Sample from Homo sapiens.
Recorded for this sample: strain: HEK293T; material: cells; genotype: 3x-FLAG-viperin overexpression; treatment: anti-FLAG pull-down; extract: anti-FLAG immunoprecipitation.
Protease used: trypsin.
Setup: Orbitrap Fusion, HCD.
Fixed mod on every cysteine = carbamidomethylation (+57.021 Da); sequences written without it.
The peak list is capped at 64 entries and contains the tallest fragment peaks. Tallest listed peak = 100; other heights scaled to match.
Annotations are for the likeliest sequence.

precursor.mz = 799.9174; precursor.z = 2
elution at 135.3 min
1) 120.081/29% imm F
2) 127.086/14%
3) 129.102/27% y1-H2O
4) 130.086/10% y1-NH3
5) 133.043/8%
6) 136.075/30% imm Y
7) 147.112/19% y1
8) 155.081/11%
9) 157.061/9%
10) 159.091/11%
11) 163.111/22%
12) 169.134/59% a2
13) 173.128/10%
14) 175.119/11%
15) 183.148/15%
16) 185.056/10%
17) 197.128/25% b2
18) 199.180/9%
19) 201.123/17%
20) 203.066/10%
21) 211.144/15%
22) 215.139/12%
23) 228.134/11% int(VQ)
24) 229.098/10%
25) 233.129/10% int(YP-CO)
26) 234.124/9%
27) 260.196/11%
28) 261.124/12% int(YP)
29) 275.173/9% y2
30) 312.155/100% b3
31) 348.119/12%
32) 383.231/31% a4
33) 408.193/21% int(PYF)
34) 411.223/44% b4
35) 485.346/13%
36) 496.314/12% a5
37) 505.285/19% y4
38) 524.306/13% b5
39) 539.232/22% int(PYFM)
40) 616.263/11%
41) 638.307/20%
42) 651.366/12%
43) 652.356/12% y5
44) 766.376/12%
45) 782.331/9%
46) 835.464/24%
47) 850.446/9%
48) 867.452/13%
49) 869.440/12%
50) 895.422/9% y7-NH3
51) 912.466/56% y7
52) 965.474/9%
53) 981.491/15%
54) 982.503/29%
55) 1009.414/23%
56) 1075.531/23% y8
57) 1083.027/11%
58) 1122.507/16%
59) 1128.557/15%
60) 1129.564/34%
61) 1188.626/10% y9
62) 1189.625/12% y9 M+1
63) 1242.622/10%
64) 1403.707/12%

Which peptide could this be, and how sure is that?
#1 PVDVLYPYFMVQK, probability 99%

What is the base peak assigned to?
The ion b3 gives the peak at m/z 312.155; it corresponds to the first 3 residues (PVD), charge 1+.

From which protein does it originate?
2-hydroxyacyl-CoA lyase 2 (ILVBL, A1L0T0), residues 209 to 221.